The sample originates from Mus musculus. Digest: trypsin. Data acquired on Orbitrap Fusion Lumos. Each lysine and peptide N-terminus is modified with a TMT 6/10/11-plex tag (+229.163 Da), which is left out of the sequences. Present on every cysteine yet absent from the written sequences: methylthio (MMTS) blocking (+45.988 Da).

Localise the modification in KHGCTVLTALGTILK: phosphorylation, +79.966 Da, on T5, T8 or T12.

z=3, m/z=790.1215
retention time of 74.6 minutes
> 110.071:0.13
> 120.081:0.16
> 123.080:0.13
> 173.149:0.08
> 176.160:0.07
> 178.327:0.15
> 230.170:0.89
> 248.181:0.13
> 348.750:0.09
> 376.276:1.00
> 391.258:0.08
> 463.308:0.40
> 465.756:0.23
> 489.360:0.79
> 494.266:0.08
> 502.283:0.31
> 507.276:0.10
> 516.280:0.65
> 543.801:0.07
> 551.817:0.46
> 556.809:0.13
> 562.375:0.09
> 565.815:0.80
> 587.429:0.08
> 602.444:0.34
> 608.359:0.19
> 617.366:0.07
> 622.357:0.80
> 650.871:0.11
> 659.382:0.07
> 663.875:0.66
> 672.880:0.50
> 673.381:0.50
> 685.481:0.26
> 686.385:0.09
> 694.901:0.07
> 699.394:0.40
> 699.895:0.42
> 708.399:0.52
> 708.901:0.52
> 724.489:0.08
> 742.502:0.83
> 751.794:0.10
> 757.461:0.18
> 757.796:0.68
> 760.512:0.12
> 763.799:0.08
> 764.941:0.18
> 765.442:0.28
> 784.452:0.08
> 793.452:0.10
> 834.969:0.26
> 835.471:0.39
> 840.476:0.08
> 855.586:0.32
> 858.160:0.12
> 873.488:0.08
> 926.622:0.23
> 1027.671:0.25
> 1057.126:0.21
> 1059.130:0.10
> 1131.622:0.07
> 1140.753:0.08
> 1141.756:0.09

Modification site T12, peptide KHGCTVLTALGT[Phospho]ILK. On the basis of b8++ at 672.880, b9++ at 708.399 and b10++ at 764.941, the site that fits is T12, not T8. A modification at T12 accounts for b5++ at 516.280, b6++ at 565.815 and b7++ at 622.357, whereas one at T5 does not.

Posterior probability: 0.99
Labelled peaks:
376.276: y1
230.170: whole tag
742.502: y5-H3PO4
622.357: b7++
565.815: b6++
489.360: y2
663.875: b8-H2O++
516.280: b5++
708.901: b9++ 13C
708.399: b9++
673.381: b8++ 13C
672.880: b8++
699.895: b9-H2O++ 13C
699.394: b9-H2O++
835.471: b12-H3PO4++ 13C
602.444: y3
855.586: y6-H3PO4
765.442: y4-H2O
834.969: b12-H3PO4++
685.481: y4-H3PO4
1027.671: y8-H3PO4
465.756: b4++
926.622: y7-H3PO4
764.941: b10++
757.461: precursor-H3PO4+++
110.071: imm(H)
556.809: b6-H2O++
507.276: b5-H2O++
793.452: b11++
1141.756: y9-H3PO4 13C
391.258: b3++
784.452: precursor-NH3+++
840.476: y5
587.429: b1
724.489: b2
1140.753: y9-H3PO4